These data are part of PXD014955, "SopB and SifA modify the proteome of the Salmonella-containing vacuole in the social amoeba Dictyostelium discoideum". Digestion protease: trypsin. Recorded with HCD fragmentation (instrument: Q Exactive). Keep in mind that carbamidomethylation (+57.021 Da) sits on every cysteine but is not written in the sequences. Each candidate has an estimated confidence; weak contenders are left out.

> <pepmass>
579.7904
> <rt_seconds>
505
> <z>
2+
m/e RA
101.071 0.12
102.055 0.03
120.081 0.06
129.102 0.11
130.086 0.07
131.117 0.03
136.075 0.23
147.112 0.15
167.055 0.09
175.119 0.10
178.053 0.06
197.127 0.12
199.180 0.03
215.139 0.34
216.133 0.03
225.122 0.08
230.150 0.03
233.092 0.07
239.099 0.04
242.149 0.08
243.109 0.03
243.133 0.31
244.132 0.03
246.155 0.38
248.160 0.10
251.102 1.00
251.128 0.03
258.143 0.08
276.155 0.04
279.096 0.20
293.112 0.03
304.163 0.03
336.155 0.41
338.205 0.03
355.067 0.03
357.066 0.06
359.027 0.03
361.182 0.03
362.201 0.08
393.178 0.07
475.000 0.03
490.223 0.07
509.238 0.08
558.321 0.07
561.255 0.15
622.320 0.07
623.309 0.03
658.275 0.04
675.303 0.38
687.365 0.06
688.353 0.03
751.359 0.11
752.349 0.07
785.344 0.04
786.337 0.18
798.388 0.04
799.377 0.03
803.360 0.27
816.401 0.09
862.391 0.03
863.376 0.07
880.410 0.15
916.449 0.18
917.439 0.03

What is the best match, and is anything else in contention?
ELIQNAEDAR 0.99

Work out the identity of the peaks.
246.155: y2
675.303: y6
215.139: a2
243.133: b2
803.360: y7
786.337: y7-17
916.449: y8
561.255: y5
101.071: imm Q
175.119: y1
225.122: b2-18
490.223: y4
393.178: y7-18(2+)
798.388: b7
785.344: y7-18
658.275: y6-17
338.205: b3-18
102.055: a1
361.182: y3

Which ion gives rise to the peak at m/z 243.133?
m/z 243.133 = b2; the first 2 residues (EL), charge 1+.

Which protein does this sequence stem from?
Sacsin/Nov domain-containing protein (DDB_G0268850, Q55EK5, Dictyostelium discoideum), residues 30 to 39; it is shared, with other genes numbering 1.

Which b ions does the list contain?
b2 and b7.

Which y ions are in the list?
y1, y2, y3, y4, y5, y6, y7 and y8.